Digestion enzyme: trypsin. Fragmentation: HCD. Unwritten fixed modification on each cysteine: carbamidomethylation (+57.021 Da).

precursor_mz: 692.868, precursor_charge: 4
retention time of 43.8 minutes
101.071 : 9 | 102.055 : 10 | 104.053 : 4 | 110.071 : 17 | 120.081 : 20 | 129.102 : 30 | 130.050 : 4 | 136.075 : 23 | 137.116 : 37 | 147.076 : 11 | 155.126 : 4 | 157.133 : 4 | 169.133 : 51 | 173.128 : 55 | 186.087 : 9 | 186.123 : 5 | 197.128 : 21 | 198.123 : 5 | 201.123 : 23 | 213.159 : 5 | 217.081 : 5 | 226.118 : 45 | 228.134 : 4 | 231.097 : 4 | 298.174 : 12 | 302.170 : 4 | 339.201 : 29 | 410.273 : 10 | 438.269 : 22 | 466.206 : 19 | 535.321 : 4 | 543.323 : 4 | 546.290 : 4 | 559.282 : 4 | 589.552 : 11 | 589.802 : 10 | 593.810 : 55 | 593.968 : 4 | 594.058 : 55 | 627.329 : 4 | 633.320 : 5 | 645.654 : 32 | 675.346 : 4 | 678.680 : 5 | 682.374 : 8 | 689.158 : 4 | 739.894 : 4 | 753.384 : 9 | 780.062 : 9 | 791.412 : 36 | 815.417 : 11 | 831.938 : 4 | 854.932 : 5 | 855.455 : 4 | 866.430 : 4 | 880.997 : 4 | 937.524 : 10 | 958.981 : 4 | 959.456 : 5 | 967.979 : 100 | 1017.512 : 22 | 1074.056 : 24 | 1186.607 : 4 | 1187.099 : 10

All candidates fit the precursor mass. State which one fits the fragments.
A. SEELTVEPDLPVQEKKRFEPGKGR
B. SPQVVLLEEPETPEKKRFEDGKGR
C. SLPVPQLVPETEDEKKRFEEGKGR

Select C (SLPVPQLVPETEDEKKRFEEGKGR). b and y ions with a match: 1 for A, 1 for B and 15 for C.

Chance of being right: 0.99
Labelled peaks: 546.290 y5, 675.346 y6, 682.374 y11 2+, 739.894 y12 2+, 854.932 y14 2+, 967.979 y16 2+, 645.654 y16 3+, 1017.512 y17 2+, 678.680 y17 3+, 1074.056 y18 2+, 1186.607 y20 2+, 791.412 y20 3+, 201.123 b2, 298.174 b3, 831.938 b15 2+, 958.981 y16-H2O 2+, 959.456 y16-NH3 2+, 173.128 a2, 339.201 internal PQL, 438.269 internal VPQL, 535.321 internal PVPQL, 101.071 imm Q, 102.055 imm E, 120.081 imm F, 1187.099 y20 2+ M+1